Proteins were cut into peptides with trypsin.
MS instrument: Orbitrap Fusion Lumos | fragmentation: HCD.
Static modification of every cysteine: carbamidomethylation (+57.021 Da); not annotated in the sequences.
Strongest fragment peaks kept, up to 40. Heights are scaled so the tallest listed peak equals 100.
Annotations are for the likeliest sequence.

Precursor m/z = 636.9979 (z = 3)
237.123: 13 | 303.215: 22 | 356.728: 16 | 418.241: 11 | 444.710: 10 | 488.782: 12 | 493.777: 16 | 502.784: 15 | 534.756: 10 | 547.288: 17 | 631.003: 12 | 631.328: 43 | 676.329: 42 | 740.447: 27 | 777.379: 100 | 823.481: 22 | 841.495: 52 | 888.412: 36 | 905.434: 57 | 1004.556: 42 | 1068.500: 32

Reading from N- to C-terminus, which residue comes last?
K, that is, lysine.

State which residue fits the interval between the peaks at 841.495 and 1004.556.
Gap of 163.061 observed, consistent with residue mass 163.063 for tyrosine (Y).

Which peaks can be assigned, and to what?
303.215 y_2, 418.241 y_3, 444.710 y_7-NH3^2, 493.777 b_7-H2O^2, 502.784 b_7^2, 534.756 y_8^2, 547.288 y_4, 631.003 prec-H2O^3, 631.328 prec-NH3^3, 676.329 y_5, 740.447 b_5, 777.379 y_6, 823.481 b_6-H2O, 841.495 b_6, 888.412 y_7-NH3, 905.434 y_7, 1004.556 b_7, 1068.500 y_8

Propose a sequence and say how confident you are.
RVK[GG]ELTYQTEEDRK [confident]

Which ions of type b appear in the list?
b5, b6 and b7.